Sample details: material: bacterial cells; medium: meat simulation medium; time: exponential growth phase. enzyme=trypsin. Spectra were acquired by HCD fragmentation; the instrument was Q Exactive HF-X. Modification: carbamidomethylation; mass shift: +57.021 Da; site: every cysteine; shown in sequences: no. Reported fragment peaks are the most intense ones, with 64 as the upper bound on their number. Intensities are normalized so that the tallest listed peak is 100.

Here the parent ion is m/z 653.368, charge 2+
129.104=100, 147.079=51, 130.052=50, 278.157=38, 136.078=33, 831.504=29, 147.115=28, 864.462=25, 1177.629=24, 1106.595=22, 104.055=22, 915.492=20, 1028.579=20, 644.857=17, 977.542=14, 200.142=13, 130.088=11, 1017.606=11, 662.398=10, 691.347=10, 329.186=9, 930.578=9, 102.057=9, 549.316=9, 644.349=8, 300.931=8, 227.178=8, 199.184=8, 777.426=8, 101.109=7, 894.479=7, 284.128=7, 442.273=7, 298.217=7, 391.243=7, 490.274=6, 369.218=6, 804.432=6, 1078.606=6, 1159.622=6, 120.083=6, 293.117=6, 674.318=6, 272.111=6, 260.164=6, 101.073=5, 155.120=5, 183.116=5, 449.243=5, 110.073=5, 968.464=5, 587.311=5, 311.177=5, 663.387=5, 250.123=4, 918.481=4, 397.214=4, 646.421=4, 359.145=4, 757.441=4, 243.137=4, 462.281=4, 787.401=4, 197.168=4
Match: KAELSDISAIMK
How sure: 99%
Could also be: nothing close
Modified residues: none; Share of listed intensity explained: 55%; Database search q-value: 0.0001; Taxon: Brochothrix thermosphacta; Measured neutral mass: 1304.721 Da; Order taken from the database: none
Peak assignments:
ion	m/z
y1-H2O	129.104
y2	278.157
y1	147.115
y8	864.462
y11	1177.629
y10	1106.595
M immonium	104.055
b9	915.492
b10	1028.579
p-NH3 2+	644.857
y9	977.542
b2	200.142
y1-NH3	130.088
y6	662.398
b3	329.186
E immonium	102.057
y5	549.316
y7	777.426
a1	101.109
b4	442.273
y3	391.243
b11	1159.622
b2-NH3	183.116
b9-H2O 2+	449.243
b3-H2O	311.177
int(EL)	243.137
y4	462.281
Likely also present: GTMSVGQSVSLIK (2+, m/z 653.87): y6 646.421, y8 831.504, y9 930.578, y10 1017.606